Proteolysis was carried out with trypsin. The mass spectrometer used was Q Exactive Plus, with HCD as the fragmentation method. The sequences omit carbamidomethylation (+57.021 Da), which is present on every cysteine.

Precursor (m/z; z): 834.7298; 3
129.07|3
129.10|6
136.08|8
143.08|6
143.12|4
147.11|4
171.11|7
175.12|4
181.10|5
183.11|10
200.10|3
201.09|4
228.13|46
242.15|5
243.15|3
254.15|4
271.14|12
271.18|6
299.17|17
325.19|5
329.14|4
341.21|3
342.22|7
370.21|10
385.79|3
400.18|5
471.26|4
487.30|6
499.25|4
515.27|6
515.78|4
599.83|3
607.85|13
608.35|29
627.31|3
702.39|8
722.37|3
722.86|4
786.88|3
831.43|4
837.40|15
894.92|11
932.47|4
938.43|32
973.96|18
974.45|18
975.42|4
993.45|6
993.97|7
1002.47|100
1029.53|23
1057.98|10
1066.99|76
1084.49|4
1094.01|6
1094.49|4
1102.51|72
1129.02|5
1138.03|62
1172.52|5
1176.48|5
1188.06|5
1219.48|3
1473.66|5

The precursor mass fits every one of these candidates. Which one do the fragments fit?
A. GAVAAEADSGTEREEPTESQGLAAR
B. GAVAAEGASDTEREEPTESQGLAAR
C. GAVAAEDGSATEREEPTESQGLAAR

GAVAAEGASDTEREEPTESQGLAAR (B). Ion matches (b and y): 21 for A, 25 for B and 21 for C.

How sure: 0.99
Peaks accounted for:
y19++	1002.47
y20++	1066.99
y21++	1102.51
y22++	1138.03
b3+	228.13
y17++	938.43
y10+	1029.53
y18++	973.96
b4+	299.17
y15++	837.40
y16++	894.92
b5+	370.21
y20-H2O++	1057.98
y7+	702.39
int AV	171.11
a5+	342.22
int AA	143.08
y21-NH3++	1094.01
y19-H2O++	993.45
y10++	515.27
a4+	271.18
y5+	487.30
b15+	1473.66
b23++	1129.02
int AVA	242.15
b6+	499.25
b22-H2O++	1084.49
y1+	175.12
y13++ M+1	722.86
y9+	932.47
a6+	471.26
y8+	831.43
int AAEG	329.14
int AV-CO	143.12
int AE	201.09
y13++	722.37
y14++	786.88
b2+	129.07
b8+	627.31